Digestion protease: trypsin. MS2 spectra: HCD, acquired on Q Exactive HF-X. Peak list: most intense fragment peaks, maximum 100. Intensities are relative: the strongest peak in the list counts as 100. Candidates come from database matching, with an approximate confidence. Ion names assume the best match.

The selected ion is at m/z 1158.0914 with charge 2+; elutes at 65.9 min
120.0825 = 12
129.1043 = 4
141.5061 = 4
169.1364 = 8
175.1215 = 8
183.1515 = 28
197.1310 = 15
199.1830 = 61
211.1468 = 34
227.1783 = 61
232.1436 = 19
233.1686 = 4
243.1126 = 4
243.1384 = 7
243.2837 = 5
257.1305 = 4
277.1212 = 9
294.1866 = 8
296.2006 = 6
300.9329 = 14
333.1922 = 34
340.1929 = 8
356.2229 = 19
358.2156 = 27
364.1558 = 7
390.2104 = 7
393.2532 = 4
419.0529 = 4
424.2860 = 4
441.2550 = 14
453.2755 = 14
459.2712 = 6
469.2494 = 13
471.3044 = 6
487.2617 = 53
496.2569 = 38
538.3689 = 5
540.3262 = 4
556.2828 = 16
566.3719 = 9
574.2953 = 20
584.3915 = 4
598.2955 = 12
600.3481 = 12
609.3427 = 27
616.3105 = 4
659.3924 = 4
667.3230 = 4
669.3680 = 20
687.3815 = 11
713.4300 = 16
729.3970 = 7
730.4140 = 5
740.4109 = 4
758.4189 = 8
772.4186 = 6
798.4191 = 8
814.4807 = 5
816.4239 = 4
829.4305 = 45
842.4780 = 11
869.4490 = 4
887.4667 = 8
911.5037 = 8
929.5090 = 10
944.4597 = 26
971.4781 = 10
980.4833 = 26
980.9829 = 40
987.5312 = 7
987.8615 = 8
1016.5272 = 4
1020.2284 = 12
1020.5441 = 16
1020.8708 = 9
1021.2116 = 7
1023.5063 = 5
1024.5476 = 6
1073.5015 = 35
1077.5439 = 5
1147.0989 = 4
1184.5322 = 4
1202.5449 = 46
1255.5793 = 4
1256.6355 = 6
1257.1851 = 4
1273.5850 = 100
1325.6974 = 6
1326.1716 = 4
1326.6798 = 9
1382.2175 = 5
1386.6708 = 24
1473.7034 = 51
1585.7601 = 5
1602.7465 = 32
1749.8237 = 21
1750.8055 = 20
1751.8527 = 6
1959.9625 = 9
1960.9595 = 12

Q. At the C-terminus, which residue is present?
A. Arginine, i.e. R.

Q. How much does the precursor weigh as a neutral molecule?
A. First m/z − 1.00728, then × 2: 2314.168 Da.

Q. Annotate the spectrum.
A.
- y1 +R, 175.1215
- y2 +G, 232.1436
- y3 +T, 333.1922
- y4 +Y, 496.2569
- y5 +L, 609.3427
- y7 +GY, 829.4305
- y8 +D, 944.4597
- y9 +E, 1073.5015
- y10 +E, 1202.5449
- y11 +A, 1273.5850
- y12 +I, 1386.6708
- y13 +S, 1473.7034
- y14 +E, 1602.7465
- y15 +F, 1749.8237
- y17 +PL, 1959.9625
- y17²⁺, 980.4833
- b2 +II, 227.1783
- b3 +E, 356.2229
- b4 +P, 453.2755
- b6 +LF, 713.4300
- b7 +E, 842.4780
- b8 +S, 929.5090
- y10-H2O, 1184.5322
- y11-H2O, 1255.5793
- y17-H2O²⁺, 971.4781
- b8-H2O, 911.5037
- a2, 199.1830
- a7, 814.4807
- int. PL-CO, 183.1515
- int. PL, 211.1468
- int. IE, 243.1384
- int. FE, 277.1212
- int. IEP, 340.1929
- int. PLF, 358.2156
- int. FES, 364.1558
- int. LFE, 390.2104
- int. EPLF, 487.2617
- int. PLFES, 574.2953
- int. PLFESI, 687.3815
- imm F, 120.0825
- y17²⁺ iso1, 980.9829
- y17 iso1, 1960.9595

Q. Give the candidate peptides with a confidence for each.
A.
1. IIEPLFESIAEEDGYLYTGR (firm)

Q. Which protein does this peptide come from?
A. Decarboxylating 6-phosphogluconate dehydrogenase (gnd, A0AB35G114, Leuconostoc gelidum), residues 147 to 166.

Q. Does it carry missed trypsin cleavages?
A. Zero missed sites.